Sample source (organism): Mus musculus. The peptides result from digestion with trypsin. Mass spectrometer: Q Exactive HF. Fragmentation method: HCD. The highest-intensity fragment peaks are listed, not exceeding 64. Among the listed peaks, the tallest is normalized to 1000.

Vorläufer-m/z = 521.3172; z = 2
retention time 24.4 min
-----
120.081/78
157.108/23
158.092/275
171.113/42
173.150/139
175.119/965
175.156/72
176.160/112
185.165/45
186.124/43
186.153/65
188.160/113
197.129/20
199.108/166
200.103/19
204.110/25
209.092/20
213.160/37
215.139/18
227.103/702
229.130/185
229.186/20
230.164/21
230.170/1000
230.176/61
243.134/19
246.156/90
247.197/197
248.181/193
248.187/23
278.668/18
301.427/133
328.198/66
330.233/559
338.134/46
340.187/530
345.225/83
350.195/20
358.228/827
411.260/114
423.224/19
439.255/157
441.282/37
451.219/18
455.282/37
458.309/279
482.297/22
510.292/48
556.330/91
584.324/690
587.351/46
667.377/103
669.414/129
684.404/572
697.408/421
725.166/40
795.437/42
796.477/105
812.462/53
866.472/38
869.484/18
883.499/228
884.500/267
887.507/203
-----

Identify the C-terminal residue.
Arginine, symbol R.

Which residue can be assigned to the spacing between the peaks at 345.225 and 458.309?
Gap 113.084: leucine or isoleucine (L/I), residue mass 113.084.

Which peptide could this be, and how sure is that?
[+229.1629]-QPEIVAR (very high, 99%)

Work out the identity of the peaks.
mz,ion
157.108,y1-H2O
158.092,y1-NH3
171.113,int VA
175.119,y1
185.165,int IV-CO
199.108,int PE-CO
209.092,int PE-H2O
213.160,int IV
215.139,int EI-CO
227.103,int PE
229.130,y2-NH3
230.170,tag ion
243.134,int EI
246.156,y2
328.198,y3-NH3
330.233,a1
340.187,int PEI
345.225,y3
358.228,b1
439.255,int PEIV
441.282,y4-NH3
455.282,b2
458.309,y4
510.292,int PEIVA
556.330,a3
584.324,b3
587.351,y5
667.377,y6-NH3
669.414,a4
684.404,y6
697.408,b4
796.477,b5

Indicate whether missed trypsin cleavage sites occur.
None.